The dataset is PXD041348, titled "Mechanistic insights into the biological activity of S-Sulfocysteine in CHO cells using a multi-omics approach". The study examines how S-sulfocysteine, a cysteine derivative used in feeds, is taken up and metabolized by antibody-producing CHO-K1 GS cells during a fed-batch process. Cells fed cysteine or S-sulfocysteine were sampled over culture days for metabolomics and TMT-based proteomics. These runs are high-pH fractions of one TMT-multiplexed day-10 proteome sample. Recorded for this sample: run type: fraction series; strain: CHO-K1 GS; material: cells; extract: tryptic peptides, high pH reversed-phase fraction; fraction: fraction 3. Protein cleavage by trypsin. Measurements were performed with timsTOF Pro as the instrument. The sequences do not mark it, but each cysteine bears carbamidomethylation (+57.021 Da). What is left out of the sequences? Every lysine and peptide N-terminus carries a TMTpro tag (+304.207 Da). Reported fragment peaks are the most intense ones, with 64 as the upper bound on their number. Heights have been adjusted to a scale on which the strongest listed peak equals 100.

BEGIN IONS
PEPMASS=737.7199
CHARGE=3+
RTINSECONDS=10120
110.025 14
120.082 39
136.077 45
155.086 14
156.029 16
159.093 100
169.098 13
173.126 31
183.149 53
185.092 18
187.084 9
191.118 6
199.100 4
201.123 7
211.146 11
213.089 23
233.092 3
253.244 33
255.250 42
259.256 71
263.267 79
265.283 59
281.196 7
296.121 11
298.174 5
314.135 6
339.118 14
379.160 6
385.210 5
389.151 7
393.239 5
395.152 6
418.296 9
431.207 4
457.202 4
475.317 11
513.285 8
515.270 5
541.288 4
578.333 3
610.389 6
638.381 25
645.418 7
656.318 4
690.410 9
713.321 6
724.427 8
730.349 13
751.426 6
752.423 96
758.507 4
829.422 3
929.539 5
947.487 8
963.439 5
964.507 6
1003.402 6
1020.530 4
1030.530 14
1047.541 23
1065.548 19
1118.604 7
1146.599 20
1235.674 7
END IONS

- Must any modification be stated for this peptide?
  No, nothing to report.

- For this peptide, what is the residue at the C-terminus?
  Glycine [G].

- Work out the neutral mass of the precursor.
  The value is 2210.138 Da, the product of (m/z − 1.00728) and 3.

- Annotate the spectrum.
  {"730.35": "y7", "829.42": "y8 +V", "1146.60": "y11 +VAF", "418.30": "b1 +I", "475.32": "b2 +G", "638.38": "b3 +Y", "752.42": "b4 +N", "964.51": "b6 +PD", "1065.55": "b7 +T", "1235.67": "b9 +VA", "713.32": "y7-NH3", "947.49": "b6-NH3", "610.39": "a3", "724.43": "a4", "296.12": "internal PDT-H2O", "298.17": "internal PIS", "314.14": "internal PDT", "120.08": "imm F", "136.08": "imm Y", "159.09": "imm W"}

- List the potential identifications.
  IGYNPDTVAFVPISGWNG [0.99]

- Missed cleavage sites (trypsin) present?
  It has none.

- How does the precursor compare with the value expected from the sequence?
  Taking 737.7184 as the calculated m/z, the error equals +2.1 ppm.

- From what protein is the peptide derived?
  Elongation factor 1-alpha 1 (EEF1A1, P62629), residues 181 to 198 (not unique: other genes encoding it, 3).